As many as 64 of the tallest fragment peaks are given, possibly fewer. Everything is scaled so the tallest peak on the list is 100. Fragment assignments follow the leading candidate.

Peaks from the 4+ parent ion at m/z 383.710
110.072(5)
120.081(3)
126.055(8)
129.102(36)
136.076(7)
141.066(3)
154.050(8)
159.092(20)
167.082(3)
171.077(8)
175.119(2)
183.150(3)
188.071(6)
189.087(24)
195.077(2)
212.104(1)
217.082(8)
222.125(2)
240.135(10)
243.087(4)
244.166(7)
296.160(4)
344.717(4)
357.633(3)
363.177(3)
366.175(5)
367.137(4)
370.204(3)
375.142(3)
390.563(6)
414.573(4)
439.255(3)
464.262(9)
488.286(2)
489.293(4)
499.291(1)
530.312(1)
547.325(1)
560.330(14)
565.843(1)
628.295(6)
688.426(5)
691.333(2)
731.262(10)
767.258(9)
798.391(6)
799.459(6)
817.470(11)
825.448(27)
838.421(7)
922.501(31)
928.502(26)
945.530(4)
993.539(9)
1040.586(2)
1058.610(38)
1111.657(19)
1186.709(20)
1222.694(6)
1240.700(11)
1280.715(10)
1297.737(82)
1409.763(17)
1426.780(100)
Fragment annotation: 489.293 -> y3 +RKW | 560.330 -> y4 +A | 688.426 -> y5 +K | 344.717 -> y5 2+ | 817.470 -> y6 +E | 945.530 -> y7 +Q | 1058.610 -> y8 +L | 1186.709 -> y9 +K | 439.255 -> y10 3+ +E | 217.082 -> b2 +SE | 799.459 -> y6-H2O | 928.502 -> y7-NH3 | 464.262 -> y7-H2O 2+ | 1297.737 -> y10-H2O | 1426.780 -> y11-H2O | 189.087 -> a2 | 499.291 -> internal EKLQ | 159.092 -> Imm-W
Matches:
1. SEEKLQEKARKW, 99%
PTMs: none; Molecular formula: C67H110N20O21; Monoisotopic mass: 1530.8154 Da; Explained intensity: 53%; Bonds covered: 8 of 11; Organism: Homo sapiens; Neutral mass: 1530.811 Da; Stretches of unproven order: S1-E2, R10-W12

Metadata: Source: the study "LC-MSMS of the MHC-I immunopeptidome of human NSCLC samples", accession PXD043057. Taxonomy: Homo sapiens. The sample: material: lung tumor tissue; clinical group: non-small cell lung carcinoma; extract: MHC class I immunoprecipitation (W6/32), eluted peptides. Enzyme field: none; sample not digested. What were the spectra measured on? orbitrap.